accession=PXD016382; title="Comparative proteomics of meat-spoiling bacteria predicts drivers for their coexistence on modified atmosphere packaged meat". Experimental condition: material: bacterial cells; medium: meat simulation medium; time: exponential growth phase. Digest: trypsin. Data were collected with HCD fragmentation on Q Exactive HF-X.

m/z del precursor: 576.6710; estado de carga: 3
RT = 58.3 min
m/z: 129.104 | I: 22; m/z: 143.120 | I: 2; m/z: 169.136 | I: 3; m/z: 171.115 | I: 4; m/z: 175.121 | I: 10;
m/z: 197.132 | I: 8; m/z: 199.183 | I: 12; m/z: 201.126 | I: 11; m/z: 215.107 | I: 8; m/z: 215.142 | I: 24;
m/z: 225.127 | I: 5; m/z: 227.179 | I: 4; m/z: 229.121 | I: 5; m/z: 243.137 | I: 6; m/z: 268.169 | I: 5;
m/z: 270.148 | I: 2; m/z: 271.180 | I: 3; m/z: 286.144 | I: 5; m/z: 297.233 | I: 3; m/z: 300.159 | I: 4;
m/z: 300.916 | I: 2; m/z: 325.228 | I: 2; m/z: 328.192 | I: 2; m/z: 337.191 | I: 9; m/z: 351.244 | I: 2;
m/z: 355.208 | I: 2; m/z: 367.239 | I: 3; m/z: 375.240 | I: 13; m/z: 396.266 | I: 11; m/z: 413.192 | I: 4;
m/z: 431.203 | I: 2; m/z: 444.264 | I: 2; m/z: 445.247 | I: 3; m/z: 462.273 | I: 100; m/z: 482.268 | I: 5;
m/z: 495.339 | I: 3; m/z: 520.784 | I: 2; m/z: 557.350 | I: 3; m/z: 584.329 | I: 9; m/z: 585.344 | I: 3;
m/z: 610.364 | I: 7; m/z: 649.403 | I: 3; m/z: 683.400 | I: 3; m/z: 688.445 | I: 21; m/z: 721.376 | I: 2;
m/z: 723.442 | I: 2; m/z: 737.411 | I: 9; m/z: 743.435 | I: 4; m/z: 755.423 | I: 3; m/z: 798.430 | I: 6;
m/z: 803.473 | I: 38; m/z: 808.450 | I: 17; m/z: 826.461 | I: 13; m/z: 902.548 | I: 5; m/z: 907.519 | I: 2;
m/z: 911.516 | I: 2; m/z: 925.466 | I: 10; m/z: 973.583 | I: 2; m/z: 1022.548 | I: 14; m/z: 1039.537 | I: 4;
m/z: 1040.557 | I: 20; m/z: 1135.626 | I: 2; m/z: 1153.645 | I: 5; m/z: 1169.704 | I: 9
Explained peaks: LG-CO internal (143.120), PV-CO internal (169.136), LG internal (171.115), y(1) (175.121), PV internal (197.132), LI-CO internal (199.183), IS internal (201.126), VD internal (215.107), a(2) (215.142), b(2)-H2O (225.127), LI internal (227.179), DL internal (229.121), b(2) (243.137), PVA internal (268.169), y(2)-NH3 (271.180), AVD internal (286.144), b(3) (300.159), KPV internal (325.228), VDL internal (328.192), PVAV internal (367.239), y(3) (375.240), KPVA internal (396.266), b(4)-H2O (413.192), b(4) (431.203), y(4)-H2O (444.264), y(4)-NH3 (445.247), y(4) (462.273), PVAVD internal (482.268), b(10)++ (520.784), y(5)-H2O (557.350), y(12)++ (649.403), y(6) (688.445), b(7)-H2O (737.411), y(14)++ (743.435), b(7) (755.423), y(7) (803.473), b(8)-H2O (808.450), b(8) (826.461), y(8) (902.548), b(9)-H2O (907.519), y(9) (973.583), b(10)-H2O (1022.548), b(10) (1040.557), b(11)-H2O (1135.626), b(11) (1153.645), y(11) (1169.704)
Call: ELGMKPVAVDLISSLR, probability 0.99
Modified residues: none; Elemental formula: C76H134N20O23S; Mass error: +15.0 ppm; Intensity explained: 83%; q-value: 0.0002; Protein match: Potassium-dependent GTPase involved in ribosome 30S assembly (yqeH, A0A1D2KYZ3); Location: 129-144; Protein's organism: Brochothrix thermosphacta; Stretches of unproven order: E1-L2, P6-V7, S14-L15